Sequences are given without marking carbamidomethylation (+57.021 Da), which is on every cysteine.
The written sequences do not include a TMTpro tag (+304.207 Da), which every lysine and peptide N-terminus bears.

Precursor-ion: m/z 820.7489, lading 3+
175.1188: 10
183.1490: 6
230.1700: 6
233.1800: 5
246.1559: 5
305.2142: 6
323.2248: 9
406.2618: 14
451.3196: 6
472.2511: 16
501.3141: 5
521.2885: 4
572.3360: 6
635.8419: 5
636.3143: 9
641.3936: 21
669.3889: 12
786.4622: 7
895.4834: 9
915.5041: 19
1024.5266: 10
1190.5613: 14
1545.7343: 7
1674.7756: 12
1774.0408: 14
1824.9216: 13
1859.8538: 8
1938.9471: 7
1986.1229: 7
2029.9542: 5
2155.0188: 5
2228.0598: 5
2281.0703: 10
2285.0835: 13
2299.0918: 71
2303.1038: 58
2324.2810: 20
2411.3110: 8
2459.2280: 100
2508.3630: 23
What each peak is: 175.1188 [y1 +R], 246.1559 [y2 +A], 501.3141 [y5 +AAI], 786.4622 [y7 +WV], 915.5041 [y8 +E], 1190.5613 [y10 +CD], 1824.9216 [y13 +SKD], 406.2618 [b1 +T], 521.2885 [b2 +D], 636.3143 [b3 +D], 635.8419 [b6^2 +SKD], 1545.7343 [b8 +CD], 1674.7756 [b9 +E], 305.2142 [cleaved tag]
ID: TDDSKDCDEWVAAIAR
ID confidence: very high, 99%
Modified residues: only the fixed ones | Calculated monoisotopic mass: 2459.2248 Da | Precursor error: +0.0 ppm | Matched intensity: 22% | Bonds covered: 9 of 15 | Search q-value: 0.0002 | From protein: Ras-specific guanine nucleotide-releasing factor 1 (Rasgrf1, P28818) | Species: Rattus norvegicus | Order taken from the database: S4-D6, C7-D8, W10-V11, A12-I14

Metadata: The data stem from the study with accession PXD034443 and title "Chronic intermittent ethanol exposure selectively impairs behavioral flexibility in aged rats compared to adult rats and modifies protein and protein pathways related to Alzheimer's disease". Sample species: Rattus norvegicus. The peptides result from digestion with trypsin. Instrument | Q Exactive HF.